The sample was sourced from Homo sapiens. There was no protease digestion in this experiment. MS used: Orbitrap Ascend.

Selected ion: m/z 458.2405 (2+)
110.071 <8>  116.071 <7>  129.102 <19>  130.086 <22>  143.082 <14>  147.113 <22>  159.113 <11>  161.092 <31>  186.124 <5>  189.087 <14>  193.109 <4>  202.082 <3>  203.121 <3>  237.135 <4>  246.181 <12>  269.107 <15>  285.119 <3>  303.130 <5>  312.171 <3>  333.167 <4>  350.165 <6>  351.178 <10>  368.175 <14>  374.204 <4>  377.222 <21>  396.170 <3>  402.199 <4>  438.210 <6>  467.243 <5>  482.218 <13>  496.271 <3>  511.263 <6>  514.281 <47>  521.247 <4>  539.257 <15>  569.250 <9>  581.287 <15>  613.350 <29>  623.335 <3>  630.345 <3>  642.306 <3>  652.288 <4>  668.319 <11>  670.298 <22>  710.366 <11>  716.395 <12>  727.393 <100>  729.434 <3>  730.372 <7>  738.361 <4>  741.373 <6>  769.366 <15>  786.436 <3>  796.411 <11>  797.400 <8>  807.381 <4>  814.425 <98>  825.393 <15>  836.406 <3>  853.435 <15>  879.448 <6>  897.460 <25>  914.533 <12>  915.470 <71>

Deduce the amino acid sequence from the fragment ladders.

The precursor m/z of 458.2405 at charge 2+ translates to a neutral mass of 914.466 Da.

y-ion ladder, read starting at the C-terminus, from H2O plus a proton (19.018):
y1 147.113: +128.095 = K
y2 246.181: +99.068 = V
y3 377.222: +131.041 = M
y4 514.281: +137.059 = H
y5 613.350: +99.069 = V
y6 727.393: +114.043 = N
y7 814.425: +87.032 = S
The gap from the last y ion to the whole peptide (MH+) is 101.05, which corresponds to T

The b ladder begins at 1.007 (a proton) and is read from the N-terminus:
b2 189.087: +188.080 = maybe G + M, or S + T; order not shown
b3 303.130: +114.043 = N
b4 402.199: +99.069 = V
b5 539.257: +137.058 = H
b6 670.298: +131.041 = M
b7 769.366: +99.068 = V
Between the last b ion and the whole peptide (MH+ - H2O): 128.10 = K

Result: TSNVHMVK, 914.464 Da (calculated).

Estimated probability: 99%
Ions assigned: 727.393 [y6] | 814.425 [y7] | 915.470 [precursor] | 514.281 [y4] | 161.092 [a2] | 613.350 [y5] | 130.086 [y1-NH3] | 147.113 [y1] | 670.298 [b6] | 377.222 [y3] | 129.102 [y1-H2O] | 769.366 [b7] | 269.107 [HM internal] | 539.257 [b5] | 368.175 [VHM internal] | 189.087 [b2] | 482.218 [NVHM internal] | 246.181 [y2] | 710.366 [y6-NH3] | 796.411 [y7-H2O] | 351.178 [NVH internal] | 110.071 [imm(H)] | 797.400 [y7-NH3] | 438.210 [SNVH internal] | 741.373 [a7] | 511.263 [a5] | 303.130 [b3] | 467.243 [VHMV internal] | 374.204 [a4] | 652.288 [b6-H2O] | 402.199 [b4] | 521.247 [b5-H2O] | 237.135 [VH internal] | 202.082 [SN internal] | 496.271 [y4-H2O] | 285.119 [b3-H2O] | 642.306 [a6]